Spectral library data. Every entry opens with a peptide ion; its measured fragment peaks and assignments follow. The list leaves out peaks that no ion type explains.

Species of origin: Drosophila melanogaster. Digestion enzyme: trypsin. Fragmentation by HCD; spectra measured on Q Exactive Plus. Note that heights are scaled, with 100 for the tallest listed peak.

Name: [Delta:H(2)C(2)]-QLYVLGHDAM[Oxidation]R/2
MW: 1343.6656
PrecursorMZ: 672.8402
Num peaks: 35
101.071 7 imm. Q
110.072 19 imm. H
127.087 20 a1
136.076 43 imm. Y
155.081 9 b1
175.119 22 y1
240.171 85 a2
251.139 10 b2-17
268.166 100 b2
329.193 10 y3-64
351.652 6 y6(2+)
376.196 7 y7-64(2+)
393.192 13 y3
403.234 16 a3
408.195 10 y7(2+)
414.203 24 b3-17
431.229 61 b3
457.729 6 y8(2+)
508.218 9 y4
513.271 15 b4-17
530.298 25 b4
539.260 11 y9(2+)
581.279 7 y5-64
638.301 39 y6-64
640.841 30 precursor-64(2+)
645.277 13 y5
663.833 6 precursor-18(2+)
664.326 34 precursor-17(2+)
702.299 52 y6
751.385 40 y7-64
815.383 51 y7
850.451 24 y8-64
914.451 32 y8
1013.517 37 y9-64
1077.514 40 y9
Confidence: probable, 85%